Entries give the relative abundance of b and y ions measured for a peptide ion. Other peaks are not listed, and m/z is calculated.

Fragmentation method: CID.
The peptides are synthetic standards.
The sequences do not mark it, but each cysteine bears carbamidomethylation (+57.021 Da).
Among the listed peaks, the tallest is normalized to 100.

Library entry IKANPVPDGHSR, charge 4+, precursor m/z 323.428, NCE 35
(133.741 : 0.1) y3(3+)
(152.749 : 0.1) y4(3+)
(157.115 : 0.1) b3(2+)
(175.119 : 0.4) y1
(191.091 : 0.1) y5(3+)
(200.109 : 0.1) y3(2+)
(214.137 : 0.4) b4(2+)
(223.442 : 0.4) y6(3+)
(228.619 : 3.8) y4(2+)
(242.186 : 0.3) b2
(256.465 : 0.1) y7(3+)
(262.151 : 0.8) y2
(262.663 : 3.6) b5(2+)
(286.133 : 0.3) y5(2+)
(288.816 : 1.2) y8(3+)
(312.197 : 25.4) b6(2+)
(326.830 : 0.1) y9(3+)
(334.659 : 100.0) y6(2+)
(343.854 : 1.1) b10(3+)
(350.509 : 0.4) y10(3+)
(360.724 : 1.3) b7(2+)
(372.865 : 0.4) b11(3+)
(384.193 : 0.3) y7(2+)
(393.207 : 2.6) y11(3+)
(399.210 : 0.3) y3
(418.237 : 1.7) b8(2+)
(427.266 : 1.0) b4
(432.720 : 0.5) y8(2+)
(456.231 : 1.5) y4
(524.319 : 2.8) b5
(525.260 : 0.8) y10(2+)
(558.793 : 0.1) b11(2+)
(571.258 : 1.0) y5
(589.307 : 0.1) y11(2+)
(623.388 : 0.7) b6
(668.311 : 0.1) y6

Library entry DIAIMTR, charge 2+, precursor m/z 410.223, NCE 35
(175.119 : 5.7) y1
(229.118 : 39.7) b2
(260.649 : 0.8) y4(2+)
(276.167 : 4.3) y2
(296.168 : 2.4) y5(2+)
(300.155 : 31.7) b3
(352.710 : 0.8) y6(2+)
(407.207 : 0.6) y3
(413.239 : 0.1) b4
(520.291 : 22.9) y4
(544.280 : 3.3) b5
(591.328 : 100.0) y5
(645.328 : 2.5) b6
(704.412 : 0.7) y6

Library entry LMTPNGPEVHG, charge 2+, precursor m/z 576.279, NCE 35
(213.098 : 2.1) y2
(245.132 : 19.3) b2
(298.145 : 0.6) y6(2+)
(312.167 : 3.4) y3
(346.180 : 34.4) b3
(355.167 : 1.1) y7(2+)
(403.693 : 21.8) y8(2+)
(441.209 : 0.6) y4
(443.232 : 2.0) b4
(454.217 : 99.6) y9(2+)
(519.737 : 6.6) y10(2+)
(538.262 : 9.8) y5
(595.283 : 6.7) y6
(614.297 : 1.6) b6
(709.326 : 5.2) y7
(711.349 : 0.5) b7
(806.379 : 100.0) y8
(840.392 : 1.9) b8
(907.427 : 45.1) y9
(939.460 : 1.6) b9
(1038.467 : 1.0) y10

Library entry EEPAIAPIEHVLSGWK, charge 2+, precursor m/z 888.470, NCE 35
(259.092 : 0.4) b2
(333.192 : 0.2) y2
(356.145 : 0.4) b3
(390.214 : 1.6) y3
(427.182 : 2.2) b4
(477.246 : 2.3) y4
(478.253 : 0.7) y8(2+)
(540.266 : 4.9) b5
(544.275 : 0.2) b10(2+)
(583.322 : 5.5) y10(2+)
(590.330 : 3.8) y5
(611.304 : 9.4) b6
(618.840 : 5.6) y11(2+)
(650.351 : 0.1) b12(2+)
(675.382 : 3.4) y12(2+)
(689.398 : 2.1) y6
(693.867 : 2.5) b13(2+)
(708.356 : 0.6) b7
(710.901 : 0.6) y13(2+)
(722.378 : 0.6) b14(2+)
(759.427 : 100.0) y14(2+)
(815.417 : 2.6) b15(2+)
(821.440 : 0.6) b8
(823.949 : 4.0) y15(2+)
(826.457 : 3.7) y7
(950.483 : 0.9) b9
(955.500 : 2.6) y8
(1068.584 : 0.9) y9
(1087.542 : 4.5) b10
(1165.636 : 61.7) y10
(1186.610 : 3.6) b11
(1236.674 : 39.9) y11
(1299.694 : 2.4) b12
(1349.758 : 4.3) y12
(1386.726 : 3.2) b13
(1420.795 : 1.1) y13
(1443.748 : 0.3) b14
(1517.848 : 1.0) y14
(1629.827 : 0.9) b15